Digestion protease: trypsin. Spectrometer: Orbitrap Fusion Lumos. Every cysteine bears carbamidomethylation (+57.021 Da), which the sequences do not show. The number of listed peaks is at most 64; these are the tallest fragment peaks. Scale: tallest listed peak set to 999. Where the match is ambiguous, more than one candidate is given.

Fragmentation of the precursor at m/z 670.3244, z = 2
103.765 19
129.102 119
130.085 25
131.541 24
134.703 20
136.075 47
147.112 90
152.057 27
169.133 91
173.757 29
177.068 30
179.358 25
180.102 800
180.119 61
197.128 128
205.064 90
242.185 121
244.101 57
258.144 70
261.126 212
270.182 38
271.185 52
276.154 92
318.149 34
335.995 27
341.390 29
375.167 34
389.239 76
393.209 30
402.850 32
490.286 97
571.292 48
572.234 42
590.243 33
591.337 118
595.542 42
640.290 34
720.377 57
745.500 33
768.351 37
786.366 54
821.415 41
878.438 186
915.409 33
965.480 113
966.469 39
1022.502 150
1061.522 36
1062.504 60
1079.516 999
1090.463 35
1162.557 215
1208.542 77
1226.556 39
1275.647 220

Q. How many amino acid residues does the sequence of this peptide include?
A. Number of residues: 13.

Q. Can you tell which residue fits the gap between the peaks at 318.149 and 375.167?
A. gap=57.018; residue=glycine (G); residue mass=57.021

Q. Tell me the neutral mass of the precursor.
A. 1338.634 Da, the result of (m/z minus 1.00728) times 2.

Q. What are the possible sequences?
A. IM[Oxidation]GGSGTETTLEK (0.99)

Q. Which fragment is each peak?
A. 129.102 y1-H2O, 130.085 y1-NH3, 147.112 y1, 177.068 int. M[Oxidation]G-CO, 197.128 b2-CH4SO, 205.064 int. M[Oxidation]G, 258.144 y2-H2O, 261.126 b2, 276.154 y2, 318.149 b3, 375.167 b4, 389.239 y3, 490.286 y4, 591.337 y5, 720.377 y6, 786.366 b9-CH4SO, 821.415 y7, 878.438 y8, 965.480 y9, 1022.502 y10, 1061.522 y11-H2O, 1062.504 y11-NH3, 1079.516 y11, 1162.557 y12-CH4SO, 1208.542 y12-H2O, 1226.556 y12

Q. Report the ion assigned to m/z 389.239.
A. That's y3 at m/z 389.239, in other words the last 3 residues (LEK), charge 1+.